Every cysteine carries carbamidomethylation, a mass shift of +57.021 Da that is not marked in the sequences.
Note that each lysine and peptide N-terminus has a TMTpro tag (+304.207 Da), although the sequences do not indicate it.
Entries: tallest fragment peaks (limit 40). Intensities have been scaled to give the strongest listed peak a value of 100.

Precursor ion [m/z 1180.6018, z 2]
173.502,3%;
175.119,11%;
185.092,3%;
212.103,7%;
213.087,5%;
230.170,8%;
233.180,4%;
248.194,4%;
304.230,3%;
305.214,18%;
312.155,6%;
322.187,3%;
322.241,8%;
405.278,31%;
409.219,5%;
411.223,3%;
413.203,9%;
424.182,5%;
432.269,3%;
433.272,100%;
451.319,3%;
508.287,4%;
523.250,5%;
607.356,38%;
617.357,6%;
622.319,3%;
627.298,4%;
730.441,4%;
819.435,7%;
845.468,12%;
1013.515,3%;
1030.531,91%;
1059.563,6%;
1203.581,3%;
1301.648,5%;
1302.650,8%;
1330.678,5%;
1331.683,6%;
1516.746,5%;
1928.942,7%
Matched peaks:
m/z 175.119: y1 +R
m/z 322.187: y2 +F
m/z 409.219: y3 +S
m/z 508.287: y4 +V
m/z 607.356: y5 +V
m/z 819.435: y7 +PD
m/z 1030.531: y9 +PN
m/z 1301.648: y12 +VGD
m/z 433.272: b1 +Q
m/z 617.357: b3 +PS
m/z 730.441: b4 +L
m/z 845.468: b5 +D
m/z 1059.563: b7 +VD
m/z 1330.678: b10 +VGD
m/z 405.278: a1
m/z 185.092: internal PS
m/z 212.103: internal PN
m/z 213.087: internal DP
m/z 312.155: internal PDV
m/z 411.223: internal PDVV
m/z 413.203: internal PSLD
m/z 424.182: internal DPNP
m/z 523.250: internal PNPDV
m/z 622.319: internal PNPDVV
m/z 627.298: internal PSLDVD
m/z 305.214: tag ion
m/z 1302.650: y12 iso1
m/z 1331.683: b10 iso1
Peptide call: QPSLDVDVGDPNPDVVSFR
Estimated probability: 99%
Mods: only the fixed ones | Calculated mass: 2359.1980 Da | Explained intensity: 88% | Bonds covered: 12 of 18 | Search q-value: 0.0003 | Organism: Rattus norvegicus | Neutral mass: 2359.189 Da | Order not shown by the fragments: P2-S3, V6-D7, V8-D10, P11-N12, P13-D14

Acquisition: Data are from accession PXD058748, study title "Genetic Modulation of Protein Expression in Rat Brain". Sample species: Rattus norvegicus. Sample details: material: whole brain. The peptides result from digestion with trypsin. The mass spectrometer used was Orbitrap Fusion, with HCD as the fragmentation method.